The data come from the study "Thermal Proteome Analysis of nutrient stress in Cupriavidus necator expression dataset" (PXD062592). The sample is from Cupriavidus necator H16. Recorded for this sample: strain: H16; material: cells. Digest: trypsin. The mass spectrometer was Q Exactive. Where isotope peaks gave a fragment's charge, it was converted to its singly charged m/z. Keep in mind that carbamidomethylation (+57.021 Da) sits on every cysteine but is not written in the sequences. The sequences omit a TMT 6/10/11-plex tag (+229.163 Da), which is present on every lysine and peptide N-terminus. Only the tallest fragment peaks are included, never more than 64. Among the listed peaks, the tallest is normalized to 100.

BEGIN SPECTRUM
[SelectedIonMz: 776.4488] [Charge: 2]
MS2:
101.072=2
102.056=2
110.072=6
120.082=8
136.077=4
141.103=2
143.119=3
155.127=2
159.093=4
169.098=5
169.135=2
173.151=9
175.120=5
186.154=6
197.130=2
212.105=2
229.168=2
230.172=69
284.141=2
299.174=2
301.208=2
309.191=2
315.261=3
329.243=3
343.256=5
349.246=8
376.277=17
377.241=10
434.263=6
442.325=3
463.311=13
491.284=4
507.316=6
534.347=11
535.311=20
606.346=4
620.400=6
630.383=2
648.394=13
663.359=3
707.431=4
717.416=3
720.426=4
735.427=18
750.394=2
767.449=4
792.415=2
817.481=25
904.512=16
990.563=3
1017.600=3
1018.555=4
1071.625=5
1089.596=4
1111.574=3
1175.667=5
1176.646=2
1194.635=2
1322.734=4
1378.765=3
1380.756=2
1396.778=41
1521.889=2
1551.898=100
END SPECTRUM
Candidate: FGTISPWASK
Estimated probability: 0.99
PTMs: only the fixed ones | Precursor mass error: -2.1 ppm | Explained intensity: 71% | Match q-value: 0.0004 | Protein: Phosphoribosylformylglycinamidine synthase (purL, Q0KBH8) | Protein's organism: Cupriavidus necator | Observed mass: 1550.883 Da | Order taken from the database: none
Identified fragments: precursor at 1551.90, tag ion at 230.17, y5 at 817.48, b3 at 535.31, b5 at 735.43, y1 at 376.28, y6 at 904.51, b4 at 648.39, y2 at 463.31, y3 at 534.35, b1 at 377.24, a1 at 349.25, imm. F at 120.08, a4 at 620.40, b2 at 434.26, a3 at 507.32, y9 at 1175.67, y4 at 720.43, a5 at 707.43, b8 at 1089.60, precursor-H2O(2+) at 767.45, imm. W at 159.09, b7 at 1018.56, y7 at 1017.60, a7 at 990.56, b5-H2O at 717.42, b4-H2O at 630.38